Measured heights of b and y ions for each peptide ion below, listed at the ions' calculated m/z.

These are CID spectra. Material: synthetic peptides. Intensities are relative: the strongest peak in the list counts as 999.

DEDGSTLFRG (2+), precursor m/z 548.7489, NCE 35
232.140	190	y2
245.077	529	b2
297.174	20	y5²⁺
360.104	220	b3
369.201	10	y7²⁺
379.209	759	y3
417.125	180	b4
426.714	130	y8²⁺
491.235	110	y9²⁺
492.293	430	y4
504.157	370	b5
511.233	719	b9²⁺
593.341	589	y5
605.205	130	b6
680.373	220	y6
718.289	280	b7
737.394	370	y7
852.421	999	y8
865.357	140	b8

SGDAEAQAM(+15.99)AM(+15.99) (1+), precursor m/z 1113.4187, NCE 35
384.126	40	y3
455.163	180	y4
460.167	40	b5
531.205	70	b6
583.221	180	y5
654.259	290	y6
659.263	230	b7
730.300	410	b8
783.301	110	y7
854.338	110	y8
877.336	589	b9
948.373	999	b10
969.365	30	y9

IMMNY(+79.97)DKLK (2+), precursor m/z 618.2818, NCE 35
245.132	170	b2
260.197	30	y2
376.172	20	b3
388.292	50	y3
430.699	10	y6²⁺
488.687	20	b7²⁺
490.215	20	b4
496.220	699	y7²⁺
503.319	60	y4
561.740	549	y8²⁺
733.245	40	b5
746.348	170	y5
848.272	60	b6
860.391	450	y6
976.367	30	b7
991.432	999	y7
1089.451	70	b8
1122.472	50	y8

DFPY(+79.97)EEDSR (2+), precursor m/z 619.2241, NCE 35
262.151	50	y2
263.103	20	b2
377.178	20	y3
488.176	999	y7²⁺
506.221	20	y4
561.711	20	y8²⁺
603.185	20	b4
635.263	10	y5
861.270	70	b6
878.293	20	y6
975.346	100	y7
976.297	40	b7

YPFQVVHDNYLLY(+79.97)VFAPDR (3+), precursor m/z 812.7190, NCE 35
387.199	500	y3
408.192	10	b3
458.236	589	y4
493.740	20	b8²⁺
530.747	210	y8²⁺
536.250	50	b4
550.762	110	b9²⁺
587.289	150	y9²⁺
605.304	999	y5
632.293	200	b10²⁺
635.319	30	b5
668.820	10	y10²⁺
688.835	230	b11²⁺
704.373	400	y6
725.842	10	y11²⁺
734.387	40	b6
745.377	180	b12²⁺
851.885	30	y13²⁺
866.892	649	b13²⁺
871.446	40	b7
901.419	40	y14²⁺
916.426	350	b14²⁺
947.402	789	y7
950.953	50	y15²⁺
986.473	30	b8
989.961	500	b15²⁺
1025.479	589	b16²⁺
1060.486	609	y8
1088.517	160	y17²⁺
1100.516	100	b9
1131.519	20	b18²⁺
1137.043	30	y18²⁺
1173.570	170	y9
1263.579	180	b10
1336.634	20	y10
1376.663	200	b11
1489.747	30	b12

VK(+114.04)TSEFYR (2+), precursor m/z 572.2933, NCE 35
175.119	10	y1
338.182	50	y2
342.214	210	b2
443.261	90	b3
485.251	120	y3
522.759	300	y7²⁺
530.293	20	b4
614.293	50	y4
659.336	50	b5
701.325	200	y5
802.373	999	y6
806.404	30	b6
969.468	30	b7

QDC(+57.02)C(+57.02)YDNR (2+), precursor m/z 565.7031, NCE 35
175.119	102	y1
244.093	184	b2
284.130	41	y4²⁺
289.162	877	y2
364.145	20	y5²⁺
404.189	999	y3
444.160	469	y6²⁺
501.674	306	y7²⁺
727.283	489	y5
842.244	408	b6
887.313	204	y6
956.287	102	b7
1002.340	82	y7

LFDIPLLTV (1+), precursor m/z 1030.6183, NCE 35
332.218	20	y3
376.187	40	b3
489.271	30	b4
542.355	839	y5
586.324	40	b5
655.439	50	y6
699.408	310	b6
770.466	20	y7
812.492	529	b7
913.539	999	b8

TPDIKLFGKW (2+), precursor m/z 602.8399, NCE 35
199.108	71	b2
205.097	71	y1
314.135	214	b3
333.192	107	y2
390.214	143	y3
427.219	143	b4
436.747	36	b8²⁺
446.276	178	y7²⁺
500.795	999	b9²⁺
503.790	606	y8²⁺
537.282	214	y4
552.316	500	y9²⁺
555.314	143	b5
650.366	178	y5
668.398	107	b6
778.461	285	y6
815.466	178	b7
872.488	178	b8
891.545	285	y7
1000.583	214	b9
1006.572	107	y8

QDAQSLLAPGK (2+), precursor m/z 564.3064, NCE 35
204.134	45	y2
244.093	91	b2
301.187	999	y3
315.130	45	b3
372.224	772	y4
443.188	91	b4
485.308	272	y5
500.277	91	y10²⁺
598.392	91	y6
685.424	318	y7
756.389	182	b7
813.483	91	y8
827.426	272	b8
884.520	136	y9

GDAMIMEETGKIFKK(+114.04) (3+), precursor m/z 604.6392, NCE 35
244.093	70	b3
261.156	80	y1
375.133	80	b4
389.251	20	y2
417.763	50	y6²⁺
468.287	40	y7²⁺
488.217	190	b5
532.809	30	y8²⁺
536.319	70	y3
582.257	40	b11²⁺
597.330	100	y9²⁺
619.258	40	b6
638.799	170	b12²⁺
649.403	40	y4
662.850	969	y10²⁺
712.333	10	b13²⁺
719.392	999	y11²⁺
748.300	20	b7
776.381	20	b14²⁺
777.498	10	y5
784.912	360	y12²⁺
820.431	270	y13²⁺
834.520	10	y6
877.343	20	b8
877.944	10	y14²⁺
978.391	20	b9